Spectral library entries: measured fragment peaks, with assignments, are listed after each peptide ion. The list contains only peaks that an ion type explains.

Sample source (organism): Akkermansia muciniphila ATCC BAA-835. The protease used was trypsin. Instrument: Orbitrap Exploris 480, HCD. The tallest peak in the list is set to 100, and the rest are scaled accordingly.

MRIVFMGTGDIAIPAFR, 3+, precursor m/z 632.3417
104.053	12.62 Imm-M
120.081	11.87 Imm-F
175.119	14.18 y1
201.123	17.68 b3++
245.642	14.04 y4++
331.123	6.32 internal-GTGD
473.249	10.29 y4-NH3
490.277	100.00 y4
500.303	11.27 b4
545.762	9.07 b10-H2O++
554.764	5.37 b10++
603.362	31.89 y5
647.374	16.24 b5
674.399	73.03 y6
778.412	19.82 b6
787.478	11.64 y7
835.436	14.02 b7
902.514	9.23 y8
959.532	8.52 y9
993.501	5.62 b9
1090.507	5.21 b10-H2O
1108.528	59.10 b10
1292.649	13.54 b12
Match confidence: 0.99

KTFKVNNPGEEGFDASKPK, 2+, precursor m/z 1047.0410
129.102	34.57 y1-H2O
216.134	8.88 internal-SK
226.156	8.26 y2-H2O
244.166	42.93 y2
372.262	9.93 y3
377.216	5.95 b3
459.291	9.11 y4
505.314	20.82 b4
530.328	27.44 y5
586.375	15.83 b5-H2O
604.383	22.06 b5
645.355	6.50 y6
718.431	14.92 b6
782.378	10.17 b14++
815.441	10.93 b7-NH3
817.892	9.25 b15++
832.467	43.49 b7
849.446	11.76 y8
852.902	6.15 b16-NH3++
858.931	13.58 y16++
861.415	11.32 b16++
916.456	17.90 b17-H2O++
916.941	14.71 b17-NH3++
925.460	69.80 b17++
932.474	17.27 y17++
973.980	5.94 b18++
974.485	8.02 y18-NH3++
978.492	8.42 y9
982.989	26.96 y18++
1038.042	48.30 precursor-H2O++
1038.527	100.00 precursor-NH3++
1115.587	10.13 b10
1164.542	7.43 y11
1244.638	14.50 b11
1261.605	62.32 y12
1375.642	17.45 y13
1448.720	5.34 b13
1489.691	26.20 y14
1563.748	13.66 b14
1588.752	16.90 y15
1634.767	6.72 b15
1721.819	5.16 b16
1849.908	9.20 b17
Match confidence: 0.99

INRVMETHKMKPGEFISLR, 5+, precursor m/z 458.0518
104.053	10.62 Imm-M
110.071	23.67 Imm-H
120.081	32.29 Imm-F
175.119	23.65 y1
288.203	11.36 y2
375.235	100.00 y3
481.603	13.69 y12+++
488.320	36.34 y4
489.267	8.78 b12+++
515.286	16.85 y13+++
551.285	9.85 b14+++
589.322	7.22 y10++
600.308	37.25 b15+++
635.390	20.21 y5
653.370	17.89 y11++
803.442	18.51 y7-H2O
821.455	7.98 y7
918.506	16.61 y8
Match confidence: 0.99